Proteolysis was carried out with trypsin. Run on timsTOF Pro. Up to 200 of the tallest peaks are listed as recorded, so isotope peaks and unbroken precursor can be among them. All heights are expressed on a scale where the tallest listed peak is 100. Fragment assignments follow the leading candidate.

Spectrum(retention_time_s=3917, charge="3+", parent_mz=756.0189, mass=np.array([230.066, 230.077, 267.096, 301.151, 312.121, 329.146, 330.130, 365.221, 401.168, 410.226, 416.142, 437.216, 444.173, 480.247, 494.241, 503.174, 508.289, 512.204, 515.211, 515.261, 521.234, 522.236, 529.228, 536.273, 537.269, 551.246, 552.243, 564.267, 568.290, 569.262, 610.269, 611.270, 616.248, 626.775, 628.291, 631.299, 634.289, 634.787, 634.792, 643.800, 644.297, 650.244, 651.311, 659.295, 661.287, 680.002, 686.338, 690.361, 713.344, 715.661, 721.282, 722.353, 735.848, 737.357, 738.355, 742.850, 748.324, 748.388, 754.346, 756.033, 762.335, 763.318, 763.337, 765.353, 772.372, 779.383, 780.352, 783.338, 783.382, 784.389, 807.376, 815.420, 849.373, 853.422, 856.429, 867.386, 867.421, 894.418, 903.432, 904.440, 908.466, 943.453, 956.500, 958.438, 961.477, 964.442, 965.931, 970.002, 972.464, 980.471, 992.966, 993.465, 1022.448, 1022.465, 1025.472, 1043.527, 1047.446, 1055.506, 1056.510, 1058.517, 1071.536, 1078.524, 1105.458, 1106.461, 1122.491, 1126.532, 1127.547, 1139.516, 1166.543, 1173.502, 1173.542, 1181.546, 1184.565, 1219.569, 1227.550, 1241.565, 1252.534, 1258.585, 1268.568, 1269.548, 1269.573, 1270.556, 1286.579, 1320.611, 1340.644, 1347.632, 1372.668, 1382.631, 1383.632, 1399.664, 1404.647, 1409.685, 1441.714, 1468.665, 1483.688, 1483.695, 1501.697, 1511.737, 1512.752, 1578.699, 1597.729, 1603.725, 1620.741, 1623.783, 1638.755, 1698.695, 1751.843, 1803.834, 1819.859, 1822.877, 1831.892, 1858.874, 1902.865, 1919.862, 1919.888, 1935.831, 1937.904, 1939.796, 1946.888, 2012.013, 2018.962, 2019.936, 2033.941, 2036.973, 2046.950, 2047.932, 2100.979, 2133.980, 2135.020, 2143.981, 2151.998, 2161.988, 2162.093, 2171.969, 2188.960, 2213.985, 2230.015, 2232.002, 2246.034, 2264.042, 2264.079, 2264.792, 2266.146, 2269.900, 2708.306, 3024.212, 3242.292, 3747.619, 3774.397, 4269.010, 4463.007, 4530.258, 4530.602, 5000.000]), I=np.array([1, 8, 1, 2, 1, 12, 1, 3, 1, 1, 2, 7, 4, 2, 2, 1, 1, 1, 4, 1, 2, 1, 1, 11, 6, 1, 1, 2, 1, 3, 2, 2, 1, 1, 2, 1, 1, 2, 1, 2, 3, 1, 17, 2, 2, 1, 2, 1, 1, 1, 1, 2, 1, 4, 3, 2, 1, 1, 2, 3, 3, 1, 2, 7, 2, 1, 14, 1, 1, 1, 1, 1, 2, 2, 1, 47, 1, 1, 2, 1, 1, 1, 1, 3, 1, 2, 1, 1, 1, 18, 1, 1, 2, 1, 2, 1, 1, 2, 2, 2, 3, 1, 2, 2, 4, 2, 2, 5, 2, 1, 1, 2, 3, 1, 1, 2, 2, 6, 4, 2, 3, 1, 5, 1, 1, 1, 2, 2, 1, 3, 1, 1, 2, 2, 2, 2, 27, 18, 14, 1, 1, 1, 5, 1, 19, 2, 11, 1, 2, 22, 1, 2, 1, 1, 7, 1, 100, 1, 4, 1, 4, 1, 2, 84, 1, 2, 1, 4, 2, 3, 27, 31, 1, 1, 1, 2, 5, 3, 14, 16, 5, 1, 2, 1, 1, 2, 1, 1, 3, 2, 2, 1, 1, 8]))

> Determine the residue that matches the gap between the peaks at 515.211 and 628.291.
That is a gap of 113.080, so it matches leucine or isoleucine (L/I) (residue mass 113.084).

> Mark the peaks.
365.221: y3 +FAK | 480.247: y4 +D | 537.269: y5 +G | 651.311: y6 +N | 780.352: y7 +E | 867.386: y8 +S | 980.471: y9 +L | 564.267: y10++ +F | 1184.565: y11 +G | 1347.632: y12 +Y | 1404.647: y13 +G | 1501.697: y14 +P | 1638.755: y15 +H | 1751.843: y16 +I | 1822.877: y17 +A | 1937.904: y18 +D | 2036.973: y19 +V | 2151.998: y20 +D | 230.077: b2 +ND | 329.146: b3 +V | 444.173: b4 +D | 515.211: b5 +A | 628.291: b6 +I | 765.353: b7 +H | 1139.516: b11 | 1286.579: b12 +F | 643.800: b12++ | 1399.664: b13 +L | 634.289: y6-NH3 | 762.335: y7-H2O | 849.373: y8-H2O | 1166.543: y11-H2O | 1483.688: y14-H2O | 1620.741: y15-H2O | 867.421: y16-H2O++ | 903.432: y17-NH3++ | 1919.888: y18-H2O | 2018.962: y19-H2O | 2019.936: y19-NH3 | 2133.980: y20-H2O | 312.121: b3-NH3 | 748.324: b7-NH3 | 1122.491: b11-NH3 | 1268.568: b12-H2O | 1269.548: b12-NH3 | 634.787: b12-H2O++ | 1382.631: b13-NH3 | 1597.729: b15-H2O | 301.151: a3 | 737.357: a7 | 1258.585: a12 | 330.130: internal-DVD | 401.168: internal-DVDA | 416.142: internal-ENGD | 437.216: internal-DAIH | 522.236: internal-PGYGF | 738.355: a7 isotope | 763.337: y7-H2O isotope | 1269.573: b12-H2O isotope | 1270.556: b12-NH3 isotope | 1383.632: b13-NH3 isotope

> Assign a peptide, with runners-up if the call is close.
NDVDAIHPGYGFLSENGDFAK
Reliability: almost certain, 98%
Other contenders: none

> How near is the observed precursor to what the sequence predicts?
Calc. m/z 756.0186, error +0.5 ppm.

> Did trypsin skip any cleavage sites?
Missed sites: 0.